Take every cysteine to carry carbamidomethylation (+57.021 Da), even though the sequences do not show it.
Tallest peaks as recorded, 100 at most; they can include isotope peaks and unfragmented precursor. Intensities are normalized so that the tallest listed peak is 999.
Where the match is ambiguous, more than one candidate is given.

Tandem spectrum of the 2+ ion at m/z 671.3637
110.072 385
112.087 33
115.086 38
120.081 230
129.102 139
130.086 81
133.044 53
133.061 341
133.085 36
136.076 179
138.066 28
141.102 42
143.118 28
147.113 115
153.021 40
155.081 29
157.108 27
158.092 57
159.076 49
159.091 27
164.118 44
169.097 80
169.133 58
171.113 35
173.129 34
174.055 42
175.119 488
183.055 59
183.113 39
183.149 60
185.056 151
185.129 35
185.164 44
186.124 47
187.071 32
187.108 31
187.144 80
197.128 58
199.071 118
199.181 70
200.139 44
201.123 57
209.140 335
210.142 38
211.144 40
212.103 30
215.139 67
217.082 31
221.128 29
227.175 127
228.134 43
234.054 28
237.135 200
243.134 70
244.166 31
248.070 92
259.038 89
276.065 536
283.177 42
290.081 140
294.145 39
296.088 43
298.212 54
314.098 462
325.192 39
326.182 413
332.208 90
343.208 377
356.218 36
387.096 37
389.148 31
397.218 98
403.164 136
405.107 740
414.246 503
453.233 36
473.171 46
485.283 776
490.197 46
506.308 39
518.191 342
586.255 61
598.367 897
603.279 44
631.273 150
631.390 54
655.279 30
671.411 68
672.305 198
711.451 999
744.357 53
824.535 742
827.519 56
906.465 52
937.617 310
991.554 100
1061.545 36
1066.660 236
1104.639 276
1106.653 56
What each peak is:
* 175.12 = y1
* 343.21 = y3
* 414.25 = y4
* 485.28 = y5
* 598.37 = y6
* 711.45 = y7
* 824.54 = y8
* 937.62 = y9
* 1066.66 = y10
* 276.07 = b2
* 405.11 = b3
* 518.19 = b4
* 631.27 = b5
* 744.36 = b6
* 157.11 = y1-H2O
* 158.09 = y1-NH3
* 326.18 = y3-NH3
* 397.22 = y4-NH3
* 387.10 = b3-H2O
* 248.07 = a2
* 490.20 = a4
* 603.28 = a5
* 141.10 = internal AP-CO
* 169.10 = internal AP
* 185.13 = internal LA
* 199.18 = internal LL-CO
* 215.14 = internal EL-CO
* 227.18 = internal LL
* 243.13 = internal EL
* 290.08 = internal CE
* 298.21 = internal LLA
* 356.22 = internal ELL
* 403.16 = internal CEL
* 112.09 = immonium R-NH3
* 133.04 = immonium C(cam)
Shortlist:
1. DCELLLLAAPAR	0.99
PTMs: only the fixed ones | Measured neutral mass: 1340.713 Da

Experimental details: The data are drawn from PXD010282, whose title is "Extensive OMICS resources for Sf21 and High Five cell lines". Species listed for the study: Spodoptera frugiperda and Trichoplusia ni. Experimental condition: strain: Sf21; material: cells; extract: tryptic peptides, high pH reversed-phase prefractionated; method: MaxQuant Andromeda peak list, HCD FTMS. Protease used: trypsin. Fragments with a clear isotope pattern were recalculated as singly charged ions.